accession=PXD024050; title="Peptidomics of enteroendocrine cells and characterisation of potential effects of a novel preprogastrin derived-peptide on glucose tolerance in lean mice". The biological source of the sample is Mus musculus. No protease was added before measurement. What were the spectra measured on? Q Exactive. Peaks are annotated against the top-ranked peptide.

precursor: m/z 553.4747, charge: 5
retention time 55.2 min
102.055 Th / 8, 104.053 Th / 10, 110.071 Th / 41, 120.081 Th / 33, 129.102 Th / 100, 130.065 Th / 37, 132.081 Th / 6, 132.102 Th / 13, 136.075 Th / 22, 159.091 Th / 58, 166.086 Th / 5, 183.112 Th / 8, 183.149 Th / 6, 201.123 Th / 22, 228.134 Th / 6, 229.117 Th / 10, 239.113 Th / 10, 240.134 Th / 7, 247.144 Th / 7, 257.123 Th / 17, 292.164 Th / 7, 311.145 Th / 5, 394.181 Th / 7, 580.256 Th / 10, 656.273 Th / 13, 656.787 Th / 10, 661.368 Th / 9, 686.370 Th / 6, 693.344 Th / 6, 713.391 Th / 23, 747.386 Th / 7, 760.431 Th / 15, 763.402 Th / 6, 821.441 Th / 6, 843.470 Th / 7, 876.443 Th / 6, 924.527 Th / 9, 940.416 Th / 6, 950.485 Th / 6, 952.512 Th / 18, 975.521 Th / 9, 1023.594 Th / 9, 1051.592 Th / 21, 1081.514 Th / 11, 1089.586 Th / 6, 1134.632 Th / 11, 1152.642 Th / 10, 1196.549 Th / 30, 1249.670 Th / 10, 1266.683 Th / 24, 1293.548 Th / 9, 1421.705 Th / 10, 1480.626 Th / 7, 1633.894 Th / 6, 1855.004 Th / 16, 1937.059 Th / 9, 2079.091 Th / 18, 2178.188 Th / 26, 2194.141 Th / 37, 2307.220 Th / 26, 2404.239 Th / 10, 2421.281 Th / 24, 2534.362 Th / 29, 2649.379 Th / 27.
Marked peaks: 257.123 [y2] | 394.181 [y3] | 580.256 [y4] | 693.344 [y5] | 821.441 [y6] | 950.485 [y7] | 1081.514 [y8] | 1196.549 [y9] | 292.164 [b2] | 1051.592 [b9] | 1152.642 [b10] | 1266.683 [b11] | 102.055 [y1-H2O] | 239.113 [y2-H2O] | 1293.548 [y10-H2O] | 1480.626 [y11-NH3] | 1134.632 [b10-H2O] | 1249.670 [b11-NH3] | 1023.594 [a9] | 104.053 [imm(M)] | 110.071 [imm(H)] | 136.075 [imm(Y)] | 159.091 [imm(W)]
Plausible peptides:
- KYPIEHGIITNWDDMEKIWHHT [firm]
Formula: C127H183N33O35S
Calculated mass: 2762.3275 Da
Share of listed intensity explained: 35%
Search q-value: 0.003
Precursor neutral mass: 2762.337 Da
Order not fixed by the main ion series: K1-Y2, P3-I9, W12-D13, H21-T22